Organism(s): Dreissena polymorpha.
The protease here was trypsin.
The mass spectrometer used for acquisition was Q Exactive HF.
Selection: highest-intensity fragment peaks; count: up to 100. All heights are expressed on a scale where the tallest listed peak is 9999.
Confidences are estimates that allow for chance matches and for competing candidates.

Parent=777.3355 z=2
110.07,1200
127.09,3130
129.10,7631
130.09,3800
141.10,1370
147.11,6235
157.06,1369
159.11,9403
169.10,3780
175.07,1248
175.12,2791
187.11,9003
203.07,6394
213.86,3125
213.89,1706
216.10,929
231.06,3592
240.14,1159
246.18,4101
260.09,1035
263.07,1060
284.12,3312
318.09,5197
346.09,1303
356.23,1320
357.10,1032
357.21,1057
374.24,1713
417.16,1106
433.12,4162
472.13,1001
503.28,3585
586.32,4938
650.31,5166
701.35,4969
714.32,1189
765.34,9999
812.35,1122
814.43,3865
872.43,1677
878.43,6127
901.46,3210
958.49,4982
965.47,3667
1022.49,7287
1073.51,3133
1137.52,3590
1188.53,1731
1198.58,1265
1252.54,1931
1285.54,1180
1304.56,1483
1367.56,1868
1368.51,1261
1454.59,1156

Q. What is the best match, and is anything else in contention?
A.
1) VSDDDGSLDM[Oxidation]EQVK - high

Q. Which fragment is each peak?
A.
129.10  y1-H2O
130.09  y1-NH3
147.11  y1
159.11  a2
169.10  b2-H2O
175.07  int. SD-CO
187.11  b2
203.07  int. SD
231.06  int. DD
246.18  y2
260.09  int. DGS
263.07  int. DM[Oxidation]
284.12  b3-H2O
318.09  int. SDD
346.09  int. DDD
356.23  y3-H2O
357.21  y3-NH3
374.24  y3
417.16  b4
433.12  int. SDDD
503.28  y4
586.32  y5-CH4SO
650.31  y5
701.35  y6-CH4SO
765.34  y6
814.43  y7-CH4SO
878.43  y7
901.46  y8-CH4SO
958.49  y9-CH4SO
965.47  y8
1022.49  y9
1073.51  y10-CH4SO
1188.53  y11-CH4SO
1252.54  y11
1367.56  y12
1454.59  y13

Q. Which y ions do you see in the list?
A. y1, y2, y3, y4, y5, y6, y7, y8, y9, y11, y12 and y13.